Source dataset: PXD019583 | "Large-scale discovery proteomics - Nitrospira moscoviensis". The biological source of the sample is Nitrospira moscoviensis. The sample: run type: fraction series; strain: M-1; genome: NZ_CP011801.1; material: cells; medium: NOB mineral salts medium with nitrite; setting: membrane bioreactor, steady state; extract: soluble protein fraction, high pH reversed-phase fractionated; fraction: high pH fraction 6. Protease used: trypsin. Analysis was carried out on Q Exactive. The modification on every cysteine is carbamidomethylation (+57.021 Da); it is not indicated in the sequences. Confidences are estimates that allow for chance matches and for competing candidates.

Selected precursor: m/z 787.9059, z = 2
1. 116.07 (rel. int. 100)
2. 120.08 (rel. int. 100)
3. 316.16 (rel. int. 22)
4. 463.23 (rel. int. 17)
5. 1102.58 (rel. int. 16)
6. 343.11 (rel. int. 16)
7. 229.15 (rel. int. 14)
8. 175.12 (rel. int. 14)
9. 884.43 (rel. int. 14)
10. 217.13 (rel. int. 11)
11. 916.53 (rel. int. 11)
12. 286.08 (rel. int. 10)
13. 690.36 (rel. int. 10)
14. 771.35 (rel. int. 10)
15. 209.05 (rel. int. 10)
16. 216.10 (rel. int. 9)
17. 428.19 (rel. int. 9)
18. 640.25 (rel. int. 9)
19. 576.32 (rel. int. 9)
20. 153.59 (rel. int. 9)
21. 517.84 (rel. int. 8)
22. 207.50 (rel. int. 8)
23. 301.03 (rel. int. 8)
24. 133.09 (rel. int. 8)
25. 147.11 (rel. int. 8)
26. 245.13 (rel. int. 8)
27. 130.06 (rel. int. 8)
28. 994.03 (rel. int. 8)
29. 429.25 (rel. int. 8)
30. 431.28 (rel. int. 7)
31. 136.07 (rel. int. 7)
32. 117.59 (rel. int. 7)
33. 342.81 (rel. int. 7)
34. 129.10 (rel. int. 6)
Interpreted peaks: 116.07 is y1; 120.08 is imm. F; 216.10 is a3; 217.13 is internal PF-CO; 229.15 is y2; 245.13 is internal PF; 316.16 is internal PFA; 576.32 is internal PFAFL; 640.25 is b7-H2O; 771.35 is b8; 884.43 is b9
Possible sequences:
#1 GADGDELLLPFAFLP, probability 0.90
Modifications: none; Formula: C75H111N15O22; Theoretical neutral mass: 1573.8028 Da; Precursor mass error: -3.5 ppm; Intensity explained: 58%; Backbone bonds with an ion: 4 of 14; Species: Nitrospira moscoviensis; Residues whose order the peaks leave open: G1-L8, P10-F13